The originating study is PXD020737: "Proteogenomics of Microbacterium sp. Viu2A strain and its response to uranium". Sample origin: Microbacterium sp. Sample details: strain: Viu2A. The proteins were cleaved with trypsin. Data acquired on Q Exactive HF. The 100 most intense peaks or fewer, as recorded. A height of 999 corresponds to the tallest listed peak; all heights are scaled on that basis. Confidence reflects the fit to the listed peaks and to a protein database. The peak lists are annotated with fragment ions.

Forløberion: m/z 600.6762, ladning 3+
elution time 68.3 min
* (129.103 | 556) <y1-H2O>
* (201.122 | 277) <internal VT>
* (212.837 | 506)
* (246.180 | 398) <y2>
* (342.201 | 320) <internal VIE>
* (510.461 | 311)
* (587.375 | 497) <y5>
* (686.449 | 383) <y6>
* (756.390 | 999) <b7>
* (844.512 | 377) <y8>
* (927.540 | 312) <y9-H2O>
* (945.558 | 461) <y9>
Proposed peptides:
#1 IKENDGVVTGTVIEVVK, fairly confident, 90%
Modified residues: none
Molecular formula: C79H138N20O27
Calculated mass: 1799.0040 Da
Precursor error: +1.5 ppm
Intensity explained: 85%
Bond coverage: 6 of 16
Protein match: 30S ribosomal protein S1 (rpsA, A0ACD4B9M4)
Measured neutral mass: 1799.007 Da